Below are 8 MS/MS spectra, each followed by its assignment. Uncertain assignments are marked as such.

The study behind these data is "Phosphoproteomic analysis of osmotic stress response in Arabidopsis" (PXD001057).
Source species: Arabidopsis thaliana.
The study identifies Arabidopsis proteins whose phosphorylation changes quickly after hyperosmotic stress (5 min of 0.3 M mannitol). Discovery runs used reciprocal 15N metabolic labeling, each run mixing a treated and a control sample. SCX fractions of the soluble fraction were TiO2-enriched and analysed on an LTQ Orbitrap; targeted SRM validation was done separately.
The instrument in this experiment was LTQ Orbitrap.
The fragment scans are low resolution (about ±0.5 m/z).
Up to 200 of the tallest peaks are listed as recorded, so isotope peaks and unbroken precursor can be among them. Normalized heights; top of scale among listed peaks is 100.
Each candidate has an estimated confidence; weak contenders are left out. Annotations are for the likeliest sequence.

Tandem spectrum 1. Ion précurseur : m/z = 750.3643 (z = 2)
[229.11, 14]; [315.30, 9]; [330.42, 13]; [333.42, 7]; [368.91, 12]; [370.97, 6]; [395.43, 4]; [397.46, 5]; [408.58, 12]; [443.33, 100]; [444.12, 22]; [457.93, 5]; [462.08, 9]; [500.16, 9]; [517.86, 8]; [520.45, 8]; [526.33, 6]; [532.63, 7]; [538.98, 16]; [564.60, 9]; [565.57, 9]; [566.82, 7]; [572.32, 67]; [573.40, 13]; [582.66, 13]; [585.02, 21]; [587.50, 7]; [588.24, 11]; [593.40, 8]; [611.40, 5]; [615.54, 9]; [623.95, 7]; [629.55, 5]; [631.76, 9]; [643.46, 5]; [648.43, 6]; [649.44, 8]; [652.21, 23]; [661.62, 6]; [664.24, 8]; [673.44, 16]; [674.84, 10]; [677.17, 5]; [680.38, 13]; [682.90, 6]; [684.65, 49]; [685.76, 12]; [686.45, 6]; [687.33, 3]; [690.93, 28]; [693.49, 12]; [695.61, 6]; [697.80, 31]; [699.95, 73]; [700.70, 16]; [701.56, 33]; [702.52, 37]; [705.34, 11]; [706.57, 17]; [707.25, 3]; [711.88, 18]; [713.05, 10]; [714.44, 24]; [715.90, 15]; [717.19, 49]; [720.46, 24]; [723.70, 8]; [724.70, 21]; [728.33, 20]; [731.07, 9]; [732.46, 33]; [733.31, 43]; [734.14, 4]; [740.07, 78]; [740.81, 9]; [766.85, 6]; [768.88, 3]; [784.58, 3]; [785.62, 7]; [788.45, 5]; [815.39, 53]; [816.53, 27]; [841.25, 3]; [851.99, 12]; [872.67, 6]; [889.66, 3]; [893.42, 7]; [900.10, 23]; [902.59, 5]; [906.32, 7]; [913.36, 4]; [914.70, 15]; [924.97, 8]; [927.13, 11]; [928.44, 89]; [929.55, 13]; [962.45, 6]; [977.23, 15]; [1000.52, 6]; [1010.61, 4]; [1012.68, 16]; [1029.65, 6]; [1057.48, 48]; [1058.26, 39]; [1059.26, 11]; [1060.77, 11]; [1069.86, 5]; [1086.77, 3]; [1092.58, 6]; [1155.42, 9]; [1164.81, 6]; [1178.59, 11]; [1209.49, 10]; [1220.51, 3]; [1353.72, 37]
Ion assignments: nothing assigned
Top candidate: no confident match

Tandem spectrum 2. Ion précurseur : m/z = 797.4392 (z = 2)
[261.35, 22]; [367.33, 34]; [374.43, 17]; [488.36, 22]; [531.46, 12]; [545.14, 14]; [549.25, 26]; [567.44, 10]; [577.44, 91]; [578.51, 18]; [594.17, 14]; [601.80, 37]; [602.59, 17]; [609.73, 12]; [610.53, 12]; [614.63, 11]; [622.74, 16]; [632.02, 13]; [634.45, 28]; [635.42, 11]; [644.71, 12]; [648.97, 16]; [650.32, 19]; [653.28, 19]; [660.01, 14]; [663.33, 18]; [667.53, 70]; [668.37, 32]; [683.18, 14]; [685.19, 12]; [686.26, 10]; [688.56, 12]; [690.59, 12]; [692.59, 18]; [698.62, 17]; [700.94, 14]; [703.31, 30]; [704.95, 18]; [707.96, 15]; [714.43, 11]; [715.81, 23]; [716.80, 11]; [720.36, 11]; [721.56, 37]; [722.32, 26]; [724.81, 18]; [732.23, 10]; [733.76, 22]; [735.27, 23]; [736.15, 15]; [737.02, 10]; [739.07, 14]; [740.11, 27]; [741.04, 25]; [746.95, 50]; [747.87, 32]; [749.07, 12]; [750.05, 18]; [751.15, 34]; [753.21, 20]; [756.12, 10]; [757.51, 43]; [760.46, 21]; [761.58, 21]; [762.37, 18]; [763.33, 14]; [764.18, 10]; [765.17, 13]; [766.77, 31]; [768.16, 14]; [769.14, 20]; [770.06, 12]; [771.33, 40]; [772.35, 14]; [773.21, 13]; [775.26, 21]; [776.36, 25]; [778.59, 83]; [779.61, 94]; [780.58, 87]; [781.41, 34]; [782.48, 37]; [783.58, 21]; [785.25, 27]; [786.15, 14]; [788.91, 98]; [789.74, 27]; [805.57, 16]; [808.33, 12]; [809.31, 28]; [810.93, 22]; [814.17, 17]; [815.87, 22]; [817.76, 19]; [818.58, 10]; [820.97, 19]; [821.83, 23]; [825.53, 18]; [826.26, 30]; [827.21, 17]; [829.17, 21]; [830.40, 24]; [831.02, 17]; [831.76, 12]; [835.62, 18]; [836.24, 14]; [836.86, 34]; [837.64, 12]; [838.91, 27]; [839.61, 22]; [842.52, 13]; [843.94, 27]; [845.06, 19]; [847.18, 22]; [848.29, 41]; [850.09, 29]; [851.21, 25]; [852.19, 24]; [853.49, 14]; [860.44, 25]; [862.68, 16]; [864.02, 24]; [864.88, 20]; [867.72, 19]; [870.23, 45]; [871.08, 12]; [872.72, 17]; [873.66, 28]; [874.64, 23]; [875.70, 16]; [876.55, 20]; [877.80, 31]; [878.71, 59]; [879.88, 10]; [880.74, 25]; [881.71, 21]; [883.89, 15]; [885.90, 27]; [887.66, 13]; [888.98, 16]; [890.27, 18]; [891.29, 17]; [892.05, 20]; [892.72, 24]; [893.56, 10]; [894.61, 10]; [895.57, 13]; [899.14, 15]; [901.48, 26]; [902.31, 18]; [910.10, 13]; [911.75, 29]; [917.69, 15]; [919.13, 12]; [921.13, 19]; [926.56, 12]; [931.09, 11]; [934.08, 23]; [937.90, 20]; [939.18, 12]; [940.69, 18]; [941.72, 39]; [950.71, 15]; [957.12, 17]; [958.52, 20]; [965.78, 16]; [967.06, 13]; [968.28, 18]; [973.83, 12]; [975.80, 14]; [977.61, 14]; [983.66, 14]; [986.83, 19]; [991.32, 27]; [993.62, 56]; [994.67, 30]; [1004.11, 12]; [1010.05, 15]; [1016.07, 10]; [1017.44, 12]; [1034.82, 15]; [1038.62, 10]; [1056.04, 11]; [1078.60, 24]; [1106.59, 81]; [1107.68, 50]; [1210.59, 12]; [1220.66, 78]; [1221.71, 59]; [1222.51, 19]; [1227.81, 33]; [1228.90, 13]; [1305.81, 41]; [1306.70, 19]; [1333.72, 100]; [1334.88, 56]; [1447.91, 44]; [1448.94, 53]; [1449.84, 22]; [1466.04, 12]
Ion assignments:
mz,ion
374.43,y(3)
1106.59,y(10)
488.36,b(4)
779.61,b(7)
1220.66,b(11)
1447.91,b(13)
567.44,b(5)-H2O
788.91,p-H2O++
Top candidate: C(cam)VLN(deam)PPPQSLLNLK
Certainty: moderate
Runners-up: C(cam)VLNPPPQSLLN(deam)LK - very weak
The site of the modification is ambiguous.

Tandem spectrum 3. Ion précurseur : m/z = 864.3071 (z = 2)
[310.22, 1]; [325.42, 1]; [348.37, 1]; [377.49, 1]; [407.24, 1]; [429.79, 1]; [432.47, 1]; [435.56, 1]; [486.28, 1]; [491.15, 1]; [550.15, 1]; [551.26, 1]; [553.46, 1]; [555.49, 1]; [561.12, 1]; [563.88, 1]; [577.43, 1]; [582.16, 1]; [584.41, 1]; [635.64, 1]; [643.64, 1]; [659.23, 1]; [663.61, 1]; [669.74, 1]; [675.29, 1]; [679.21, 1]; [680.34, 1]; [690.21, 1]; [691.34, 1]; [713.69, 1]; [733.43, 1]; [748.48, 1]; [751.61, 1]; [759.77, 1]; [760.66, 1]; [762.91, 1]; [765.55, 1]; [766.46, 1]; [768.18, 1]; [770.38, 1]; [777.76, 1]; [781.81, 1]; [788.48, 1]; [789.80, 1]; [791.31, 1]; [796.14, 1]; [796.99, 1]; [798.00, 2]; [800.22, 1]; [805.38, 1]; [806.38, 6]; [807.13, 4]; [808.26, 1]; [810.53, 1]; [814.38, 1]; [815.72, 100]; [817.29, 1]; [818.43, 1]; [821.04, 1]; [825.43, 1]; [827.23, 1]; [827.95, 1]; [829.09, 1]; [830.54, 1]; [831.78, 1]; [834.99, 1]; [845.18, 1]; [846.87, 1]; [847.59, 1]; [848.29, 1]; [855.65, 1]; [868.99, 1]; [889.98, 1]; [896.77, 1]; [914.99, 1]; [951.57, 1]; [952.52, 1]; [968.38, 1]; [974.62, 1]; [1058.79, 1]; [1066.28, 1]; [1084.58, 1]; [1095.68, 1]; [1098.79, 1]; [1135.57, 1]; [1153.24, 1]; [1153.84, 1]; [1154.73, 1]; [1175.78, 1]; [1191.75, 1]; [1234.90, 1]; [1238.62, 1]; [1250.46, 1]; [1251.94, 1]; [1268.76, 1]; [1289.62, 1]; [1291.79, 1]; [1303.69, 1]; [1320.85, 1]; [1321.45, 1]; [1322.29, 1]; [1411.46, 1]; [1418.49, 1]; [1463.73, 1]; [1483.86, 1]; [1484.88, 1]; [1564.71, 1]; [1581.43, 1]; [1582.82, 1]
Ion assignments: nothing assigned
Top candidate: no peptide assigned

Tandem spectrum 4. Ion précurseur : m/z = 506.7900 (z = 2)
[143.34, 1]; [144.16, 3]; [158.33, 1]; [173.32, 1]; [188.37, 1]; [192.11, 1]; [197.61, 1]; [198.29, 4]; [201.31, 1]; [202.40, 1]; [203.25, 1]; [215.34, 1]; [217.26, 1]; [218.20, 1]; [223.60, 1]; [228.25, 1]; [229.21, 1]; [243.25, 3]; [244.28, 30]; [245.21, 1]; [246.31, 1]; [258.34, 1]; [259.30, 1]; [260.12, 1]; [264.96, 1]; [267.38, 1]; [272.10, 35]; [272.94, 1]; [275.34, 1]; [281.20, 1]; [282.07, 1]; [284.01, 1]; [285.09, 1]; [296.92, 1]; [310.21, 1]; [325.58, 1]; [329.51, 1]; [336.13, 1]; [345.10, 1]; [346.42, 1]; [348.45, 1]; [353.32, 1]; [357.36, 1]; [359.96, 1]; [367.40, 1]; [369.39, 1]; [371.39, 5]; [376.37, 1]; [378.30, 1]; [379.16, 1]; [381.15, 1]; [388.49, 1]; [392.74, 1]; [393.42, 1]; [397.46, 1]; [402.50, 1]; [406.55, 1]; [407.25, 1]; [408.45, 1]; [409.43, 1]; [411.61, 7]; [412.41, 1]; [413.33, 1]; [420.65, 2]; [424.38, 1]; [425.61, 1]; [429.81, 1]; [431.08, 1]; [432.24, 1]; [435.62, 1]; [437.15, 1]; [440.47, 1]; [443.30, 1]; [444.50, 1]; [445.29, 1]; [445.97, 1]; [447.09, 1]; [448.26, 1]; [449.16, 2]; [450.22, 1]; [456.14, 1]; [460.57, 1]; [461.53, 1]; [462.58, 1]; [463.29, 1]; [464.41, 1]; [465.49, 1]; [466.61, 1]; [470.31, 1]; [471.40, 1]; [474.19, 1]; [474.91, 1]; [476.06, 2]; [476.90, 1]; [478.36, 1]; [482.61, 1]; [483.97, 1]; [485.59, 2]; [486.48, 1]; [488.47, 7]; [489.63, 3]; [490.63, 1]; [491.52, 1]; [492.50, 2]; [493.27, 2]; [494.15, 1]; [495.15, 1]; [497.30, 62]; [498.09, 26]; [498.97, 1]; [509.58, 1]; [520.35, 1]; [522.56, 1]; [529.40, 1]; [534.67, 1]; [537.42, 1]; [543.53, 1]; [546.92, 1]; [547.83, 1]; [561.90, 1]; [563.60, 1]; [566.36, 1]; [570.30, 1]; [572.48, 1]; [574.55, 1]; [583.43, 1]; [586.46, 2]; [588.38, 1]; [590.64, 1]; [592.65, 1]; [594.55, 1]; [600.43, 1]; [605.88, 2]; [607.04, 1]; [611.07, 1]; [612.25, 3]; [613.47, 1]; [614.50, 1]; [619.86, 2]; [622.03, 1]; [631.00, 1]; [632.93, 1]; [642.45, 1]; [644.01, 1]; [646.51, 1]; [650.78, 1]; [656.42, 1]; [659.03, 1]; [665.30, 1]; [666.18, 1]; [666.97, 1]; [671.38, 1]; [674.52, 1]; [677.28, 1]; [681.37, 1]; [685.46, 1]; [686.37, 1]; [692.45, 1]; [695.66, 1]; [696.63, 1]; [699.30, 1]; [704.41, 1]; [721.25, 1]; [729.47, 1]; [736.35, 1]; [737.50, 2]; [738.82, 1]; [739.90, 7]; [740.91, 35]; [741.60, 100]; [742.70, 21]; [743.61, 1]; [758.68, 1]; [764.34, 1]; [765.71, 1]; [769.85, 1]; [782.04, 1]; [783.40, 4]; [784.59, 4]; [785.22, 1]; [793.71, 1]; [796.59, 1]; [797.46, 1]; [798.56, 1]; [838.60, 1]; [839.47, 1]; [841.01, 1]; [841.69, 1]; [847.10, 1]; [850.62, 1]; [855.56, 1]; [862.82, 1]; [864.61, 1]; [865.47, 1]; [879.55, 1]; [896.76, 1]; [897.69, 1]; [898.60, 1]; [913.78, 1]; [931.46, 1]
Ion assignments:
mz,ion
497.30,y(4)
741.60,y(6)
244.28,a(2)
272.10,y(2) or b(2)
742.70,y(6) 13C
Top candidate: N(deam)RMIPKPR
Certainty: moderate

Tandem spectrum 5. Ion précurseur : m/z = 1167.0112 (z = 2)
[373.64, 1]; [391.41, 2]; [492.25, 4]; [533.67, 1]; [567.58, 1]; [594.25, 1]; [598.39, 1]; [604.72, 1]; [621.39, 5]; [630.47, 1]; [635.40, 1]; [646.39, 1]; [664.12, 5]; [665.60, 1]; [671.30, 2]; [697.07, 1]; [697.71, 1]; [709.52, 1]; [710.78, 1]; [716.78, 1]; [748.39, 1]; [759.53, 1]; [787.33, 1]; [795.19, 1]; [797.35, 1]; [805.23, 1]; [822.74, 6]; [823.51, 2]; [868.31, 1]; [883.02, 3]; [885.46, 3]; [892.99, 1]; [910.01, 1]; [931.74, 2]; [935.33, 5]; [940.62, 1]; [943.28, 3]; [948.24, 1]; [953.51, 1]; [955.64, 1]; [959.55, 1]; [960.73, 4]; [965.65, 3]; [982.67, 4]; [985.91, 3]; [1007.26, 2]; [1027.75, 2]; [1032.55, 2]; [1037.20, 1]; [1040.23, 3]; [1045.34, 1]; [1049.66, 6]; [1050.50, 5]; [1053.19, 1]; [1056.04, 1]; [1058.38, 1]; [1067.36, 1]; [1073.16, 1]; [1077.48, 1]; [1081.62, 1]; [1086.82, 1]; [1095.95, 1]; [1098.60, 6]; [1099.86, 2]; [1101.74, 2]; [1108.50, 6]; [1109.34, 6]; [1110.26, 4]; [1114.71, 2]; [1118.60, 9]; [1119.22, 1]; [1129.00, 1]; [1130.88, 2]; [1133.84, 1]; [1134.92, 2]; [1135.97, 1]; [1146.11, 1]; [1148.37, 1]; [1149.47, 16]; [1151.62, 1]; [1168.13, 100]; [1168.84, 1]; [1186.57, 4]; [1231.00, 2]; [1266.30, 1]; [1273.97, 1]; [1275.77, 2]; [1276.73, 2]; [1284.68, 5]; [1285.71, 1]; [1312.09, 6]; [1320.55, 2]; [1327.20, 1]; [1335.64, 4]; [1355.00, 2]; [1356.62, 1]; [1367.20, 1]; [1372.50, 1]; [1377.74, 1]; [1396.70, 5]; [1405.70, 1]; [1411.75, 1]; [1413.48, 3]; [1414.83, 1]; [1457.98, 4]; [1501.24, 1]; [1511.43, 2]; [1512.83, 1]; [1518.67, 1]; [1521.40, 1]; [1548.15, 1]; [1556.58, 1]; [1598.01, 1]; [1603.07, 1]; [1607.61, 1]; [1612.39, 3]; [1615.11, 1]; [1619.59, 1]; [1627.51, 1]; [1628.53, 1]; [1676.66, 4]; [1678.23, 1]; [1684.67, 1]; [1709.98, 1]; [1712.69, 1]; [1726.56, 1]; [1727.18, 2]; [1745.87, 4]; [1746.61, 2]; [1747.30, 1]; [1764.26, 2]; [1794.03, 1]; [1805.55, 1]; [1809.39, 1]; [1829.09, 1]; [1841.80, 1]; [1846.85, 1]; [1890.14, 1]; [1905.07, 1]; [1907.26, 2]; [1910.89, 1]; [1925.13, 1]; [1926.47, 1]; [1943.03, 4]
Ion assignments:
mz,ion
391.41,y(3)
492.25,y(4)
621.39,y(5)
822.74,y(7)
935.33,y(8)
1049.66,y(9)
1275.77,y(11)
982.67,y(18)++
1040.23,y(19)++
1058.38,b(10)
1284.68,b(12)
1841.80,b(17)
1943.03,b(18)
1032.55,y(9)-NH3
1745.87,y(16)-H2O
797.35,b(8)-H2O
1186.57,b(12)-H3PO4
787.33,a(8)
1050.50,y(9) 13C
1276.73,y(11) 13C
1285.71,b(12) 13C
Top candidate: S(ph)SDSLSGTNELLNINSETPM(ox)K
Certainty: very weak
Runners-up: SS(ph)DSLSGTNELLNINSETPM(ox)K - very weak; SSDS(ph)LSGTNELLNINSETPM(ox)K - very weak; SSDSLS(ph)GTNELLNINSETPM(ox)K - very weak
The site of the modification is ambiguous.

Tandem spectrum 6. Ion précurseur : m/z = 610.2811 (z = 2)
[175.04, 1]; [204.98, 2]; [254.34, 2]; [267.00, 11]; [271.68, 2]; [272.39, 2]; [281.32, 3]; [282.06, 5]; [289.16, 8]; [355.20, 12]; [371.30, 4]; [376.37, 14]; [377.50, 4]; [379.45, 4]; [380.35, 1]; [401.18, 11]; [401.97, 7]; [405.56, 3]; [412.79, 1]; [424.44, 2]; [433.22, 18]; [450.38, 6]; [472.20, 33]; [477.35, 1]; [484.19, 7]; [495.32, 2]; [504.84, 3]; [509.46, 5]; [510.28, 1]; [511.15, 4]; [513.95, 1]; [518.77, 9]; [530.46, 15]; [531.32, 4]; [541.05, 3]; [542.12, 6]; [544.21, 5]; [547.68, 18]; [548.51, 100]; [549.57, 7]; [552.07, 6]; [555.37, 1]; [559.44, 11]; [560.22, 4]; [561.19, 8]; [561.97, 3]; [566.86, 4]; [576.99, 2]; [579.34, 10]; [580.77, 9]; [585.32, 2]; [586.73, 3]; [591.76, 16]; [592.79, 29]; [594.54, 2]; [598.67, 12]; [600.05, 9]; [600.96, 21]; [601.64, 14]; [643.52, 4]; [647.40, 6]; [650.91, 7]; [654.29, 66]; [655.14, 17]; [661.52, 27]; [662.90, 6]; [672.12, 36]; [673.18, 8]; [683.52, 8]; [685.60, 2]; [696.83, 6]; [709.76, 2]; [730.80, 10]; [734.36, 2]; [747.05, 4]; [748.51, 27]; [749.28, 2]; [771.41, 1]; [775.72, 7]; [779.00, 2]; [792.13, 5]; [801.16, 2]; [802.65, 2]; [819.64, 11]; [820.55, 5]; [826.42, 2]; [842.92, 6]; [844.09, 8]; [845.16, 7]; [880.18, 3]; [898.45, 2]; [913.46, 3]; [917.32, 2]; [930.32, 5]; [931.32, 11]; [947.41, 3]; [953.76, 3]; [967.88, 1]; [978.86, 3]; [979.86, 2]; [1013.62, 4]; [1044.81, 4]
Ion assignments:
mz,ion
289.16,y(2)
376.37,y(3)
433.22,y(4)
548.51,y(5)
661.52,y(6)
748.51,y(7)
819.64,y(8)
401.18,b(4)
472.20,b(5)
559.44,b(6)
672.12,b(7)
530.46,y(5)-H2O
643.52,y(6)-H2O
654.29,b(7)-H2O
826.42,b(9)-H2O
913.46,b(10)-H2O
601.64,p-H2O++
377.50,y(3) 13C
549.57,y(5) 13C
655.14,b(7)-H2O 13C
673.18,b(7) 13C
820.55,y(8) 13C
Top candidate: (ac)-AASEASIN(deam)GSNR
Certainty: very strong
Precursor error: -0.0 ppm
Matched intensity: 52%
Cleavages seen: 7 of 11

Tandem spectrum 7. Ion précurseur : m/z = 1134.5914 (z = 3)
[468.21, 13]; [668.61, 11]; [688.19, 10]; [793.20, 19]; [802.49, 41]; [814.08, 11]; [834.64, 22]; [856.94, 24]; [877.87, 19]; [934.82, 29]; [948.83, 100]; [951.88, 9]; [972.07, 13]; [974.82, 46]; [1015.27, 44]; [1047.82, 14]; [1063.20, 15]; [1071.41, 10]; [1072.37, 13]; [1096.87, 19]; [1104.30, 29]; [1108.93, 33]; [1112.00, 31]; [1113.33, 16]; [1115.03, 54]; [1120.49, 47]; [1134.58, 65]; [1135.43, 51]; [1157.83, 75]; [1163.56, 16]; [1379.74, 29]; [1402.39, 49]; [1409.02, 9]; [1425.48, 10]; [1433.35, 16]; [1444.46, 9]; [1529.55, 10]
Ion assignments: nothing assigned
Top candidate: no confident match

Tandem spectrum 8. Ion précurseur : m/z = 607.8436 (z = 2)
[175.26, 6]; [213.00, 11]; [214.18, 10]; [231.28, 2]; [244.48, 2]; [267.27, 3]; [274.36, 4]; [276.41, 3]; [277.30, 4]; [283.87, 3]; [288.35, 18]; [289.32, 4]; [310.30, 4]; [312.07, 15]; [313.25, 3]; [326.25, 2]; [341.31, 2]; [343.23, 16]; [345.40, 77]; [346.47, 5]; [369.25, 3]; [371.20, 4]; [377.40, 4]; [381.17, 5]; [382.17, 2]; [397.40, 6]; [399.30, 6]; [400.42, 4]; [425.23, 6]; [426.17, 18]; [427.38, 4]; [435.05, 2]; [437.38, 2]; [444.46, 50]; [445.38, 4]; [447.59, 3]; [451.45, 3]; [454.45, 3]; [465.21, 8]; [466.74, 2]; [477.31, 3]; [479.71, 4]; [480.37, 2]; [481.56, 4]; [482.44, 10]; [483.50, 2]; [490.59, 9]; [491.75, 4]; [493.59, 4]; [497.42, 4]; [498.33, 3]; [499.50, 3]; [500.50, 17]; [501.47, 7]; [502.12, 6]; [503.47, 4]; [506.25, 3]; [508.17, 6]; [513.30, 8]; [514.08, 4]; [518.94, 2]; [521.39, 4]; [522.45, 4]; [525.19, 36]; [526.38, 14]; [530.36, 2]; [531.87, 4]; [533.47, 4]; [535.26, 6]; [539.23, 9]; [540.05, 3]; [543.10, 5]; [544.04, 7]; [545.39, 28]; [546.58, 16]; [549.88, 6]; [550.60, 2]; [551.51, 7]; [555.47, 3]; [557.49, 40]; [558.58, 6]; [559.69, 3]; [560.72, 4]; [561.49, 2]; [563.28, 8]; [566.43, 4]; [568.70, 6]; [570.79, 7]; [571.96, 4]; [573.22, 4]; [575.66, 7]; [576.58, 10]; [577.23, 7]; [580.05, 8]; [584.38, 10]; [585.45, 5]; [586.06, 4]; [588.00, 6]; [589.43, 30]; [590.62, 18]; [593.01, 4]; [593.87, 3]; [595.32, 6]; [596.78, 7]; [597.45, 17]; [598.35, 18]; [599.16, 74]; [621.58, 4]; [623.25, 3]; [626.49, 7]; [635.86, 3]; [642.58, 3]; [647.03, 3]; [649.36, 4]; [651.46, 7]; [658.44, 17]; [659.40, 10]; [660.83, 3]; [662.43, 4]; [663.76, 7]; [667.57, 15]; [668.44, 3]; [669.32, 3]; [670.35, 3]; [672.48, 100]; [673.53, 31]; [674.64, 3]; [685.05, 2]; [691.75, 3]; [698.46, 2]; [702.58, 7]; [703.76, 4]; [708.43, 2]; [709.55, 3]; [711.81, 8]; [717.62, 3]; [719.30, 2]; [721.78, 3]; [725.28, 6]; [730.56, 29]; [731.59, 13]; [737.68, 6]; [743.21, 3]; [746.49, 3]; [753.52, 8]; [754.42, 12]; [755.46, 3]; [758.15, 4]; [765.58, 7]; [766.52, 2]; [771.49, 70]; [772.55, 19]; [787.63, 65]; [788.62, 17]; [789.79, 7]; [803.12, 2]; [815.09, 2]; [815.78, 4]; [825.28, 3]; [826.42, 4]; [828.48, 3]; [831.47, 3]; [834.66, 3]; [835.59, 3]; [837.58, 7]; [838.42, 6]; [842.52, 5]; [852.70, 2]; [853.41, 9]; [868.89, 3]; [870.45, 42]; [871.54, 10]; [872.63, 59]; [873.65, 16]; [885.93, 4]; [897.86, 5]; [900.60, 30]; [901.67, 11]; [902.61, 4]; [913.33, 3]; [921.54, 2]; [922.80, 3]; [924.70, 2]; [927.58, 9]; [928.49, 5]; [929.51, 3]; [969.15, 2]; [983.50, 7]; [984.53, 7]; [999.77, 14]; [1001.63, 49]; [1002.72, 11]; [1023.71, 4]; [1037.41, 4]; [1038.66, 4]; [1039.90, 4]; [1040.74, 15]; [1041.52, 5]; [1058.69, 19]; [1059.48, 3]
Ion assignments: nothing assigned
Top candidate: no peptide assigned